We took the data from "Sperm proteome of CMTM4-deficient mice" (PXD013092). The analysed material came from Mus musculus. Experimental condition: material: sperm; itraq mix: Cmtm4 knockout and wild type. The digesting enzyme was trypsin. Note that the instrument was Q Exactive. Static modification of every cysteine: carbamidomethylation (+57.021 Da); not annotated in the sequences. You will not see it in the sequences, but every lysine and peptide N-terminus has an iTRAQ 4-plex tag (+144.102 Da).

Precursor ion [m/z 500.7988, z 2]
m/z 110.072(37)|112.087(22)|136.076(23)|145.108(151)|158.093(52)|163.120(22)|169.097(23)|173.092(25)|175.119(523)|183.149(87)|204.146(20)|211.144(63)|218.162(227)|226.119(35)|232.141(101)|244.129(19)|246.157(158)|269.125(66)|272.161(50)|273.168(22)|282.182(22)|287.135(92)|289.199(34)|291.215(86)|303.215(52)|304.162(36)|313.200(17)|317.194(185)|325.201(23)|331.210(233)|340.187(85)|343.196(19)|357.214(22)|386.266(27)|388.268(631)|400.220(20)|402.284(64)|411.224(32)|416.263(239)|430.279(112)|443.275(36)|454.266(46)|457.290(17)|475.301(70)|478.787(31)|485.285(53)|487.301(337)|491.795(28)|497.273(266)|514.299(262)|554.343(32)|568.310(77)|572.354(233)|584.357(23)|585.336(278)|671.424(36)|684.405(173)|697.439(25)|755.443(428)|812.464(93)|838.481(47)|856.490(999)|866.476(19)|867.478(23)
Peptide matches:
#1 TAVAPIER (prob. 0.99)
Elemental formula: C41[13C]3H77N12[15N]O13
Precursor error: -0.4 ppm
Matched intensity: 62%
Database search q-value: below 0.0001
Order not shown by the fragments: none
Peak labels: y1 at 175.119, y2 at 304.162, y4 at 514.299, y5 at 585.336, y6 at 684.405, y7 at 755.443, b1 at 246.157, b2 at 317.194, b3 at 416.263, b4 at 487.301, b5 at 584.357, b6 at 697.439, y1-NH3 at 158.093, y2-NH3 at 287.135, y3-NH3 at 400.220, y4-NH3 at 497.273, y5-NH3 at 568.310, a1 at 218.162, a2 at 289.199, a3 at 388.268, p-H2O++ at 491.795, internal AP at 169.097, internal PI-CO at 183.149, internal PI at 211.144, internal API at 282.182, internal PIE at 340.187, internal APIE at 411.224, immonium R-NH3 at 112.087, whole tag at 145.108